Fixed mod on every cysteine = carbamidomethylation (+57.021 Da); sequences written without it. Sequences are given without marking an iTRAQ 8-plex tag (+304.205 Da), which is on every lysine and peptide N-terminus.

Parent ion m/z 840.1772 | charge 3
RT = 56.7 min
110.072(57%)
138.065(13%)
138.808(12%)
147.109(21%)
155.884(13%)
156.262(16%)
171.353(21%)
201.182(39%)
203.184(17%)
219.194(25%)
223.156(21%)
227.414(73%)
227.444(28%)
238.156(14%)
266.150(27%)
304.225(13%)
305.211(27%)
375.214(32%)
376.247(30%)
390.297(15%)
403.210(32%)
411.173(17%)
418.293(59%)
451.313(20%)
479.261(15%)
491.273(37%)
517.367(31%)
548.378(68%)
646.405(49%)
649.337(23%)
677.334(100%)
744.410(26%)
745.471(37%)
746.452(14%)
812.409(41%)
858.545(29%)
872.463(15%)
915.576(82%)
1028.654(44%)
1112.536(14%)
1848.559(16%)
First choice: IVEVLGIPPAHILDQAPK
Match probability: 99%
Alternative assignments: none
Chemical formula: C103[13C]14H196N28[15N]2O30
Theoretical neutral mass: 2517.5144 Da
Share of listed intensity explained: 44%
Taxon: Capra hircus
Precursor neutral mass: 2517.510 Da
Residues the ladder does not order: P8-A16
Identified fragments:
110.072(57%) <imm. H>
138.065(13%) <?>
138.808(12%) <?>
147.109(21%) <?>
155.884(13%) <?>
156.262(16%) <?>
171.353(21%) <?>
201.182(39%) <?>
203.184(17%) <?>
219.194(25%) <?>
223.156(21%) <?>
227.414(73%) <?>
227.444(28%) <?>
238.156(14%) <?>
266.150(27%) <int. PPA>
304.225(13%) <?>
305.211(27%) <tag ion>
375.214(32%) <?>
376.247(30%) <?>
390.297(15%) <a1>
403.210(32%) <?>
411.173(17%) <?>
418.293(59%) <b1>
451.313(20%) <y1>
479.261(15%) <int. HILD>
491.273(37%) <?>
517.367(31%) <b2>
548.378(68%) <y2>
646.405(49%) <b3>
649.337(23%) <?>
677.334(100%) <?>
744.410(26%) <?>
745.471(37%) <b4>
746.452(14%) <?>
812.409(41%) <?>
858.545(29%) <b5>
872.463(15%) <?>
915.576(82%) <b6>
1028.654(44%) <b7>
1112.536(14%) <?>
1848.559(16%) <?>

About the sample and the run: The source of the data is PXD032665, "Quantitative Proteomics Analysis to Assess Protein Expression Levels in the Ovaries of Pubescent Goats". Taxon: Capra hircus. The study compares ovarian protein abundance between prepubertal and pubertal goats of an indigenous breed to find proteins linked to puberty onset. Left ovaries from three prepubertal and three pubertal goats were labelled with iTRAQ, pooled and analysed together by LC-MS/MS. Experimental condition: strain: Anhui white goat; material: ovary; itraq mix: prepubertal and pubertal ovaries. Peptides were generated by digestion with trypsin. Measured on Q Exactive HF.